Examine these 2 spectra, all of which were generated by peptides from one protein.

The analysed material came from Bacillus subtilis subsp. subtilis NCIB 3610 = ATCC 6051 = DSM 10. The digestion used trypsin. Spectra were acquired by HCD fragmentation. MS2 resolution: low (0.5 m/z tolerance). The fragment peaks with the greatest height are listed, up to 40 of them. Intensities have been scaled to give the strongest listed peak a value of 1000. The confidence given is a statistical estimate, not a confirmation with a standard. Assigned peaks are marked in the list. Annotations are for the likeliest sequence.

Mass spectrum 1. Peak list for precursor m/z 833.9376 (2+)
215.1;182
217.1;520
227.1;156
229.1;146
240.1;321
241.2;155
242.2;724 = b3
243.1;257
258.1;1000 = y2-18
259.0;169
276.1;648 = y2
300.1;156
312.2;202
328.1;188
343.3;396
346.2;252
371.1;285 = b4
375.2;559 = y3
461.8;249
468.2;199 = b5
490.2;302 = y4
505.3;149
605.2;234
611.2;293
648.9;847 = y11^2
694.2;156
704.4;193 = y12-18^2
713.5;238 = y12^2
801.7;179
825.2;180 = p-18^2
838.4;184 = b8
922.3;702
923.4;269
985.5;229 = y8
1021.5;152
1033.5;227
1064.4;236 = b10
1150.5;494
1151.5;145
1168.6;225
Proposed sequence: AGIEPVDRPEIDVEK
Est. probability: 0.99

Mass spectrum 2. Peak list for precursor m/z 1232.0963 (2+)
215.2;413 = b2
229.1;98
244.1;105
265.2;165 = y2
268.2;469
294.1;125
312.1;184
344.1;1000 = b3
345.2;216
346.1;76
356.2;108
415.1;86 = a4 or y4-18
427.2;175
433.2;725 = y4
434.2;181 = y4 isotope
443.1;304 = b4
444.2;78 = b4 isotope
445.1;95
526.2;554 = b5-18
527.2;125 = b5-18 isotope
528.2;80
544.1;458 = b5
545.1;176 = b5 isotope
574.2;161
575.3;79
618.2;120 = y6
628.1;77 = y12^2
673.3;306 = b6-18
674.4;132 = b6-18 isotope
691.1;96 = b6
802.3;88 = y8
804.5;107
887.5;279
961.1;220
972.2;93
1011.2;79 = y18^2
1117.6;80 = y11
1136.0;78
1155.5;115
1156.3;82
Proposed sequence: DVEVTFPEEYHAEDLAGKPAVF
Est. probability: 0.99

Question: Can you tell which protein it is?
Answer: Trigger factor (tig, P80698).

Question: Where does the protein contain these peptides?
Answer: AGIEPVDRPEIDVEK (83-97), DVEVTFPEEYHAEDLAGKPAVF (214-235).

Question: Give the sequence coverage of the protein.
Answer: 37 of 424 residues; coverage 9%.